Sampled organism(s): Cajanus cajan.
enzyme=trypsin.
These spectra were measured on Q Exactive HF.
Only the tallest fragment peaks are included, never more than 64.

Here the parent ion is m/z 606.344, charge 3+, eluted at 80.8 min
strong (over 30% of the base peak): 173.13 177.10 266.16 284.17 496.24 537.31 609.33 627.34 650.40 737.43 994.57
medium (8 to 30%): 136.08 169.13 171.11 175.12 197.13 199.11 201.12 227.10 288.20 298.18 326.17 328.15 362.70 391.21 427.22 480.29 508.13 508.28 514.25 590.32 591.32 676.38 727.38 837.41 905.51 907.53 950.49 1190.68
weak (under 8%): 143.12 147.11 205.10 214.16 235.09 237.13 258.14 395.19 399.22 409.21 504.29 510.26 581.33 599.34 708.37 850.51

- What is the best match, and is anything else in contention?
  * TPEVSIPVSGISIGPVHK (0.98)

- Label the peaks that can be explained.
  y1	147.11
internal PV-CO	169.13
a2	171.11
internal SI-CO	173.13
internal PV	197.13
b2	199.11
internal SI	201.12
internal PE	227.10
internal VH	237.13
internal SGI	258.14
y2-H2O	266.16
y2	284.17
internal SIP	298.18
internal PEV	326.17
b3	328.15
internal GPVH	391.21
a4	399.22
b4	427.22
y4	480.29
b5-H2O	496.24
b5	514.25
y5	537.31
a6	599.34
b6-H2O	609.33
b6	627.34
y6	650.40
y7	737.43
y8	850.51
y9	907.53
y10	994.57
y12	1190.68

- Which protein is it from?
  Eukaryotic translation initiation factor 5B (KK1_027609, A0A151S6W5), residues 852 to 869.